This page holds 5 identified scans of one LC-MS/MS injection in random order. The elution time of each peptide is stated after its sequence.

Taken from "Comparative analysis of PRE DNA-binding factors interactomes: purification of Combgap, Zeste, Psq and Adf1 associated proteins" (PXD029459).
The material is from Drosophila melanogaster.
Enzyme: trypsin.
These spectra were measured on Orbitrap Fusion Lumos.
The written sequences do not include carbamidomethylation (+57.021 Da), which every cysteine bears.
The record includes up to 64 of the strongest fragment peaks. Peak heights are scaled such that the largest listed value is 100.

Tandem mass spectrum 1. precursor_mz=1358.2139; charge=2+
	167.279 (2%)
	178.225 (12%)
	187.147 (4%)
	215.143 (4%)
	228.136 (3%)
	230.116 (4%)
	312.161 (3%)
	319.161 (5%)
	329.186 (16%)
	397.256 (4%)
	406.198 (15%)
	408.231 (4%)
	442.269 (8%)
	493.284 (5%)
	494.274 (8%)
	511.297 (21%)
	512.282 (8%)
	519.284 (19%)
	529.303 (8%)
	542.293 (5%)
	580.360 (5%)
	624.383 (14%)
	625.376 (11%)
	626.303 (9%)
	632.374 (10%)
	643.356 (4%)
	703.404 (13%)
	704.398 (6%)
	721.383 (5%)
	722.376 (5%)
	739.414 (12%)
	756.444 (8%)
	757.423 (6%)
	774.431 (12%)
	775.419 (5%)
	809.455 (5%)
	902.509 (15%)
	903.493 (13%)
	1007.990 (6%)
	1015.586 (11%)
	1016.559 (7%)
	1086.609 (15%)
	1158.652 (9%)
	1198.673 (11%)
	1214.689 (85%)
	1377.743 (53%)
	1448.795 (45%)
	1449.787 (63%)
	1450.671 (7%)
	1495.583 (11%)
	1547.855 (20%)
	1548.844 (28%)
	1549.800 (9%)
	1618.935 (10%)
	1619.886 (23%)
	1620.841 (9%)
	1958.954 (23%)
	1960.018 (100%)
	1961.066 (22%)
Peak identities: 187.147 is a2, 215.143 is b2, 228.136 is internal-LN, 312.161 is b3-NH3, 319.161 is y3, 329.186 is b3, 406.198 is y4, 442.269 is b4, 511.297 is b5-H2O, 512.282 is b5-NH3, 519.284 is y5, 529.303 is b5, 624.383 is b6-H2O, 632.374 is y6, 703.404 is y7, 739.414 is b7-NH3, 756.444 is b7, 757.423 is y8-NH3, 774.431 is y8, 902.509 is y9, 1015.586 is y10, 1086.609 is y11, 1214.689 is y13, 1377.743 is y14, 1448.795 is y15, 1449.787 is y15 isotope, 1547.855 is y16, 1960.018 is y20
Ranked matches:
1. TLNLSINPDEAVAYGAAIQAAILSGDK (prob. 0.99)
Recorded at 69.0 min

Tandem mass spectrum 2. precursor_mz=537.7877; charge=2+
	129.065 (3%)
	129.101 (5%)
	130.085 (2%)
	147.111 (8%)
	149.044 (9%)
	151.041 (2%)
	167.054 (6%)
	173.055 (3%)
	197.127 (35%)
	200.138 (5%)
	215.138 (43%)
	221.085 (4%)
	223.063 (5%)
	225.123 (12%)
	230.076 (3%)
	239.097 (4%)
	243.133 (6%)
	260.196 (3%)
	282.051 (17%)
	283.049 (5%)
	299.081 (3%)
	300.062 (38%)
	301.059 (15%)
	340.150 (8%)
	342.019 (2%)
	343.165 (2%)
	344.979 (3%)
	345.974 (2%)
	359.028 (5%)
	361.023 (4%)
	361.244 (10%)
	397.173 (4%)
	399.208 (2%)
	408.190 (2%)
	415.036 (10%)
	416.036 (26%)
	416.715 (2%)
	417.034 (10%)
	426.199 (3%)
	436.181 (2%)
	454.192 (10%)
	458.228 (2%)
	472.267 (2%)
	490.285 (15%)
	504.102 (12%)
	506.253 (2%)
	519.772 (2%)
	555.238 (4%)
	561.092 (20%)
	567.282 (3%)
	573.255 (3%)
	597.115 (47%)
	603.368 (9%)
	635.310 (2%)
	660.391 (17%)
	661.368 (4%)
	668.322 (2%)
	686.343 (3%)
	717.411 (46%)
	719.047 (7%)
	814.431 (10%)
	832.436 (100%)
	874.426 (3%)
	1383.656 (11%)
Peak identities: 129.101 is y1-H2O, 130.085 is y1-NH3, 147.111 is y1, 173.055 is internal-DG, 215.138 is a2, 225.123 is b2-H2O, 230.076 is internal-DGG, 243.133 is b2, 260.196 is y2, 340.150 is b3-H2O, 361.244 is y3, 397.173 is b4-H2O, 454.192 is b5-H2O, 490.285 is y4, 603.368 is y5, 660.391 is y6, 717.411 is y7, 814.431 is y8-H2O, 832.436 is y8
Ranked matches:
1. EIDGGLETIK (prob. 0.99)
Recorded at 32.1 min

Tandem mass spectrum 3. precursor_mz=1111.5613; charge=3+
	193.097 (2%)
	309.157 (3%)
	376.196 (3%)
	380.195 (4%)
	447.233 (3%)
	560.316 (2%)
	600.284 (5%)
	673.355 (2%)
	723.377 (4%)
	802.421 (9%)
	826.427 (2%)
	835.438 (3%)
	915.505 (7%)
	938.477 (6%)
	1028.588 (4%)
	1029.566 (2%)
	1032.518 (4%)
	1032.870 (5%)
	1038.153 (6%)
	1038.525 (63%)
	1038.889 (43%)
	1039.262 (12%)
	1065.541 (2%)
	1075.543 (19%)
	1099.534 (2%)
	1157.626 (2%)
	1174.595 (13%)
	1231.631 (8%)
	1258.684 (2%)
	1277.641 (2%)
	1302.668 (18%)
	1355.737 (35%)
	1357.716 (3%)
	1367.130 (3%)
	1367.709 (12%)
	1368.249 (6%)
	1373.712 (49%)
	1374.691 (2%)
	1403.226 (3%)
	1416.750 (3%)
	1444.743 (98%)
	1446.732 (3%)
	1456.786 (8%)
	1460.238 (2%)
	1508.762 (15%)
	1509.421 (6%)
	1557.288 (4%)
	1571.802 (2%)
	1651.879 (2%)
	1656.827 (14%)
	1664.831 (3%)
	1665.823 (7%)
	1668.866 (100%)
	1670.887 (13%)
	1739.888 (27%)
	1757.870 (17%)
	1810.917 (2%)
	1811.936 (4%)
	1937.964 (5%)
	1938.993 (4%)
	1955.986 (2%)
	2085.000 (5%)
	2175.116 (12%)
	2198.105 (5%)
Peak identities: 193.097 is a2, 309.157 is internal-PPN, 376.196 is y4, 380.195 is internal-PPNA, 447.233 is y5, 560.316 is y6, 600.284 is b6, 802.421 is y8, 826.427 is y16-NH3++, 915.505 is y9, 1028.588 is y10, 1157.626 is y11, 1258.684 is y12, 1355.737 is y13, 1456.786 is y14, 1571.802 is y15, 1664.831 is b17, 1668.866 is y16, 1739.888 is y17, 1810.917 is y18, 1938.993 is y20, 2175.116 is y22
Ranked matches:
1. GYPPNAPYNAIHVGAAAPDTPTELINQLASGGR (prob. 0.98)
Recorded at 64.6 min

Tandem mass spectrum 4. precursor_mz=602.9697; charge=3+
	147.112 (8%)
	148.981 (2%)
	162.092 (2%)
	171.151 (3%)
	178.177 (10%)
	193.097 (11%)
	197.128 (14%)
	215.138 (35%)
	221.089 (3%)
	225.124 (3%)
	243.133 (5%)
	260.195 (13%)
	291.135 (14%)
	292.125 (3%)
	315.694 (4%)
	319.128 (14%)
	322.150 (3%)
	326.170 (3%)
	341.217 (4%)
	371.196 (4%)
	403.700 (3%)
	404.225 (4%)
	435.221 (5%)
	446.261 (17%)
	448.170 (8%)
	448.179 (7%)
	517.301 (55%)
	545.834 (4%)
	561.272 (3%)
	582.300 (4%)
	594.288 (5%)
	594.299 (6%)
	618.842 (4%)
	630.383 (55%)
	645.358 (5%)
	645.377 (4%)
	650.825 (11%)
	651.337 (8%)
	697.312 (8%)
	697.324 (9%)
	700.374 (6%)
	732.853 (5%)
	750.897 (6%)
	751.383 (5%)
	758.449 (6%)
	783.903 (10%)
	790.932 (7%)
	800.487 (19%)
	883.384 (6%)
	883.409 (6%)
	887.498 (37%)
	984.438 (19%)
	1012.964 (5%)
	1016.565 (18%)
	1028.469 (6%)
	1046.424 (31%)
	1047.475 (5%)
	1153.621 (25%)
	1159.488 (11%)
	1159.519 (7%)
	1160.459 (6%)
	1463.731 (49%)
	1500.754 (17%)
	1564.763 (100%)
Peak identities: 147.112 is y1, 215.138 is a2, 225.124 is b2-H2O, 243.133 is b2, 260.195 is y2, 315.694 is y6++, 326.170 is b3-H2O, 446.261 is y4, 517.301 is y5, 630.383 is y6, 650.825 is y12++, 800.487 is y8, 1016.565 is y10, 1046.424 is b9-H2O, 1153.621 is y11, 1159.519 is b10-H2O, 1463.731 is y13, 1564.763 is y14
Ranked matches:
1. ELTYM[Oxidation]HSEGILAGELK (prob. 0.99)
Recorded at 45.3 min

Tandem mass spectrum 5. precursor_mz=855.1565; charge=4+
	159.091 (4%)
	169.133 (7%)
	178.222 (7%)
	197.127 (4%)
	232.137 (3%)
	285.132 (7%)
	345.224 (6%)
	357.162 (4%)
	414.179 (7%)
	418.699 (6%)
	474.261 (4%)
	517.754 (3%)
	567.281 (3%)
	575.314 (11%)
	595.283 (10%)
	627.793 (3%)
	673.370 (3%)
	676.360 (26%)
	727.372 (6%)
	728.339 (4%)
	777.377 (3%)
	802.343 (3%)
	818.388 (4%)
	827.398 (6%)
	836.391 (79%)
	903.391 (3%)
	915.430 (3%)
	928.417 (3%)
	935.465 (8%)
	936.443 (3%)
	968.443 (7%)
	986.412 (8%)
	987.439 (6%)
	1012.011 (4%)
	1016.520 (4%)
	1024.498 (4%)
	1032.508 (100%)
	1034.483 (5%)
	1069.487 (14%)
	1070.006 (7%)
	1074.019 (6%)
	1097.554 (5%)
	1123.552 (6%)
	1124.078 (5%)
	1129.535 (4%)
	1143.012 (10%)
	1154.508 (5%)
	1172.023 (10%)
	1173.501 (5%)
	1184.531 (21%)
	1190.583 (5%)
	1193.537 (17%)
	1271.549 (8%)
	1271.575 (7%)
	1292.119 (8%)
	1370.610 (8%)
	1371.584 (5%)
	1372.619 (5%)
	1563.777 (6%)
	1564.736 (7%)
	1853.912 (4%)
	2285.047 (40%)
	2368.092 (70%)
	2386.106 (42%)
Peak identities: 159.091 is imm. W, 169.133 is internal-PV-CO, 197.127 is internal-PV, 232.137 is y2, 285.132 is b2, 345.224 is y3, 414.179 is b3, 418.699 is y7++, 474.261 is y4, 567.281 is y10++, 575.314 is y5, 676.360 is y6, 818.388 is y7-H2O, 836.391 is y7, 935.465 is y8, 986.412 is b8, 1024.498 is y18++, 1032.508 is y9, 1069.487 is b18++, 1074.019 is y19++, 1123.552 is y20++, 1143.012 is b19++, 1184.531 is b20-H2O++, 1193.537 is b20++, 1271.549 is b10, 1370.610 is b11, 1563.777 is y14, 2285.047 is b19, 2368.092 is b20-H2O, 2386.106 is b20
Ranked matches:
1. FHEWQGNSWVVLFSHPADFTPVCTTELGR (prob. 0.99)
Recorded at 66.9 min